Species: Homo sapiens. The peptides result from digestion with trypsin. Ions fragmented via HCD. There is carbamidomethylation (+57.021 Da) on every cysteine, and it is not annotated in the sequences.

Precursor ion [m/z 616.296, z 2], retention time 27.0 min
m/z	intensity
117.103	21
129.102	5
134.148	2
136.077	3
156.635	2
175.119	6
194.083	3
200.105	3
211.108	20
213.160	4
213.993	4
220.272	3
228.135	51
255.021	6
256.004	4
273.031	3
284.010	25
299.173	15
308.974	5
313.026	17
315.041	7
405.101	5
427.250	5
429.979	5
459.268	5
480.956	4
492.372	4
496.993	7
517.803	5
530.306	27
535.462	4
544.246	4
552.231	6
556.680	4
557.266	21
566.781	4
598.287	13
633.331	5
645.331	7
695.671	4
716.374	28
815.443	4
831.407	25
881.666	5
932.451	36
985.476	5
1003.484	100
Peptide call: VQATDADAGLNR isolated at M+1, probable, 90%
Modifications: none
Elemental formula: C49H83N17O20
Monoisotopic mass: 1229.6000 Da
Share of listed intensity explained: 63%
Bonds covered: 8 of 11
Species: Homo sapiens
Observed mass: 1230.577 Da (M+1 peak)
Peak labels: y1 = 175.119, int QA = 200.105, b2-NH3 = 211.108, b2 = 228.135, b3 = 299.173, y4 = 459.268, y5 = 530.306, y11-H2O²⁺ = 557.266, y6 = 645.331, y7 = 716.374, y8 = 831.407, y9 = 932.451, y10-H2O = 985.476, y10 = 1003.484